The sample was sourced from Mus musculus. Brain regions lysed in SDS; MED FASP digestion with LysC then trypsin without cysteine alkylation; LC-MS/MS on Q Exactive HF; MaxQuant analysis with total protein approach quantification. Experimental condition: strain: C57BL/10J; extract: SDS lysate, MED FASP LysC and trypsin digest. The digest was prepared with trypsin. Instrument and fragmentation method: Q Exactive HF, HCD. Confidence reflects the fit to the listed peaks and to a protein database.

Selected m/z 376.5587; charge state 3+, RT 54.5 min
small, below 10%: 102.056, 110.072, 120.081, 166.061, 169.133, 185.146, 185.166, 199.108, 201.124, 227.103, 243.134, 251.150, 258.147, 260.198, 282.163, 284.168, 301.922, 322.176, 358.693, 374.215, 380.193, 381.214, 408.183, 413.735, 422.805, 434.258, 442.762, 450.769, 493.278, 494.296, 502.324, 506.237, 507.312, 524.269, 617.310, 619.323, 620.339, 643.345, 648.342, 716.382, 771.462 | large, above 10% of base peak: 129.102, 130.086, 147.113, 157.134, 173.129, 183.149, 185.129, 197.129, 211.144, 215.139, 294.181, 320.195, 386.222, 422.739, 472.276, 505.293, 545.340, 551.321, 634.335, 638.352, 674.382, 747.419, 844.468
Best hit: AIVPLEARMK - 99%
Modified residues: none
Elemental formula: C50H90N14O13S
Intensity explained: 60%
Backbone bonds with an ion: 7 of 9
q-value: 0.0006
Organism: Mus musculus
Measured neutral mass: 1126.654 Da
Peak assignments:
E immonium: 102.056
y1-H2O: 129.102
y1-NH3: 130.086
y1: 147.113
a2: 157.134
internal VP-CO: 169.133
internal PL-CO: 183.149
b2: 185.129
internal VP: 197.129
internal PL: 211.144
internal LE-CO: 215.139
internal LE: 243.134
y7+++: 282.163
y6++: 374.215
y7-H2O++: 413.735
y7++: 422.739
y3: 434.258
y8++: 472.276
y4: 505.293
y5-NH3: 617.310
y5: 634.335
y6: 747.419
y7: 844.468